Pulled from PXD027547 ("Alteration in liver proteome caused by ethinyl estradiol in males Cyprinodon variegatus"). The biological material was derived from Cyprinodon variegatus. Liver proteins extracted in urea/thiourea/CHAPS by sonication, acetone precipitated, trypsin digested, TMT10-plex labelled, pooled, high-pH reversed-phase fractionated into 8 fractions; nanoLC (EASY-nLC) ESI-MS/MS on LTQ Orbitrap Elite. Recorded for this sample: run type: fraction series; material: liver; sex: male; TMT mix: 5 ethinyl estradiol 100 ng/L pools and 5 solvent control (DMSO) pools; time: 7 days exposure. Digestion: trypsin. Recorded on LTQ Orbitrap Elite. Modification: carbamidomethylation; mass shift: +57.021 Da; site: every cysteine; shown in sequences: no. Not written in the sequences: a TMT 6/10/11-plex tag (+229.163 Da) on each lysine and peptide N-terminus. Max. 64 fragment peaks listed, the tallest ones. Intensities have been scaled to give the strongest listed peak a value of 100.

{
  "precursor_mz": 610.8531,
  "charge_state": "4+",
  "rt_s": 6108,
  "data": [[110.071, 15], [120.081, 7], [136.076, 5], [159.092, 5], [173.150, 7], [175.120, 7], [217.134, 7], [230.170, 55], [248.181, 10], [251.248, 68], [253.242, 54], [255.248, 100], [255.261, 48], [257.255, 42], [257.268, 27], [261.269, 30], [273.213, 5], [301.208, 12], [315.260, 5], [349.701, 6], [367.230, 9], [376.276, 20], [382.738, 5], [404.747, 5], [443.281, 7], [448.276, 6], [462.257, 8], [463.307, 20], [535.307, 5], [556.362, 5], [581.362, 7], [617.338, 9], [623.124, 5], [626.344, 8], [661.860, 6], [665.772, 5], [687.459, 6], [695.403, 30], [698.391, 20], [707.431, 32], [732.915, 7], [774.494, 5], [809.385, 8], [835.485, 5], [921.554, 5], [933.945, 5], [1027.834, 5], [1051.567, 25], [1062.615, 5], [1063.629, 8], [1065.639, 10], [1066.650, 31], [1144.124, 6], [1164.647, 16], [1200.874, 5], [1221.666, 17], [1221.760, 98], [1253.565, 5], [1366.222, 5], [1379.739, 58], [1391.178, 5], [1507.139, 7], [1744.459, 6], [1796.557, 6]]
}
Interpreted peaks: [(110.071, "imm. H"), (120.081, "imm. F"), (230.170, "tag ion"), (349.701, "b4²⁺"), (367.230, "b1"), (376.276, "y1"), (462.257, "b6²⁺"), (463.307, "y2"), (617.338, "b9-H2O²⁺"), (626.344, "b9²⁺"), (661.860, "b10²⁺"), (698.391, "b4"), (707.431, "y4"), (835.485, "y6"), (1051.567, "b7"), (1164.647, "b8"), (1379.739, "b11")]
Peptide matches:
  HPPHPQQLSAGIIGAPFSK (confidence 0.99)
Precursor mass error: +1.7 ppm
Explained intensity: 29%
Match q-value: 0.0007
Protein: Arginase (A0A3Q2DDG9)
Protein positions: 32-50
Organism: Cyprinodon variegatus
Observed mass: 2439.383 Da